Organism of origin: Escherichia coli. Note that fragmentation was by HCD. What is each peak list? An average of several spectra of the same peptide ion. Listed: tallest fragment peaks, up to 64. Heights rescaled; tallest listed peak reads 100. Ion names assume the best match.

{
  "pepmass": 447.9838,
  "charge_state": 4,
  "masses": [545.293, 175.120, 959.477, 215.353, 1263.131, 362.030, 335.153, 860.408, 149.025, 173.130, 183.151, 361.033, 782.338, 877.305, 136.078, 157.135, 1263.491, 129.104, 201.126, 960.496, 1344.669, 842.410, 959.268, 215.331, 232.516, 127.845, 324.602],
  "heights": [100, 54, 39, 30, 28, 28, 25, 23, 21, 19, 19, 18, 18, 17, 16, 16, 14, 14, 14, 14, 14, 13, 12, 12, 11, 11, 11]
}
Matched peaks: 545.29: y4+, 175.12: y1+, 959.48: b8+, 335.15: y2+, 860.41: b7+, 173.13: a2+, 136.08: imm Y, 201.13: b2+, 960.50: b8+ isotope
Candidates, best first:
- TVLHYMDVVSVPLC(cam)R [90%]
Formula: C79H129N21O22S2
Monoisotopic mass: 1787.9062 Da
Bonds covered: 6 of 14
Protein match: N-acetylneuraminate lyase (nanA, P0A6L4)
Location: 257-271
Order taken from the database: T1-V2, L3-D7, V9-V11, P12-L13